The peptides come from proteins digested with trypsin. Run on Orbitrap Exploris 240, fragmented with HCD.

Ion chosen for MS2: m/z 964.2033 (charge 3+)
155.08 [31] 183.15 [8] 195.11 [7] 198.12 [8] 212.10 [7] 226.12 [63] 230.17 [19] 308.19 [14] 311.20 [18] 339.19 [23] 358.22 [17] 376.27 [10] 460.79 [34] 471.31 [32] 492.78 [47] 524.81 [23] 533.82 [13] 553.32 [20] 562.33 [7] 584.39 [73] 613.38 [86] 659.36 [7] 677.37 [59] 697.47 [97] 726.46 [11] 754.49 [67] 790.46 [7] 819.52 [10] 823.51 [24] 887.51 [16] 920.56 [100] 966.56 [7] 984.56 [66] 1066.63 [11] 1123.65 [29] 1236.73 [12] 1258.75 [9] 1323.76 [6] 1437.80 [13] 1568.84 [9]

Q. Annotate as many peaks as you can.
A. y4 677.37 | y4^2 339.19 | y5 +L 790.46 | y6 +P 887.51 | y7 +P 984.56 | y7^2 492.78 | b1 +[TMT6plex]-Q 358.22 | b2 +I 471.31 | b3 +L 584.39 | b4 +L 697.47 | b5 +G 754.49 | b8 +PNT 1066.63 | b9 +G 1123.65 | b10 +L 1236.73 | b11 +S 1323.76 | b13 +GG 1437.80 | b14 +M 1568.84 | y4-CH4SO 613.38 | y4-H2O 659.36 | y5-CH4SO 726.46 | y6-CH4SO 823.51 | y7-CH4SO 920.56 | y7-CH4SO^2 460.79 | y11-CH4SO 1258.75 | internal GP 155.08 | internal PP 195.11 | internal PN 212.10 | internal PGA 226.12 | internal LPP 308.19 | internal PPLPGK[TMT6plex] 819.52 | intact tag 230.17

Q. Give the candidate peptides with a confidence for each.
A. [TMT6plex]-QILLGPNTGLSGGMPGALPPLPGK[TMT6plex]M[Oxidation]
Estimated confidence: secure, 99%

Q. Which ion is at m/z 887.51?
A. m/z: 887.51 | Ion: y6 | Description: the last 6 residues (PLPGKM), charge 1+

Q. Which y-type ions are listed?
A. y4, y5, y6 and y7.

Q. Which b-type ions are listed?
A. b1, b2, b3, b4, b5, b8, b9, b10, b11, b13 and b14.